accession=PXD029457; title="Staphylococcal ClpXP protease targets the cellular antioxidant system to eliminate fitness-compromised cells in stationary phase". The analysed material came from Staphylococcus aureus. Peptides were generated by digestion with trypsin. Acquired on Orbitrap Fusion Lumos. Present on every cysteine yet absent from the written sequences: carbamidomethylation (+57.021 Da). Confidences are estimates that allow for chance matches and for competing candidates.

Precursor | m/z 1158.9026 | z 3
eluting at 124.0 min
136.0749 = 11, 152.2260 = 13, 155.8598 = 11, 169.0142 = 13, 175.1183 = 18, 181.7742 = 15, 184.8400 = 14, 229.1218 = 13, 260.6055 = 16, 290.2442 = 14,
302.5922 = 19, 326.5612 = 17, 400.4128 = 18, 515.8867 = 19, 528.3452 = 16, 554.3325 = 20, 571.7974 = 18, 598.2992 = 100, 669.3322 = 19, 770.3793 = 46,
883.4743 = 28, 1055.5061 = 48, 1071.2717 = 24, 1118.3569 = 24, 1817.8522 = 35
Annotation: y1 (175.1183), y4 (598.2992), y5 (669.3322), y6 (770.3793), y7 (883.4743), y9 (1055.5061), immonium Y (136.0749)
Sequences that fit:
1. IPFVVSGQGQEATQIGMAYALEEGDITAPYYR (0.60)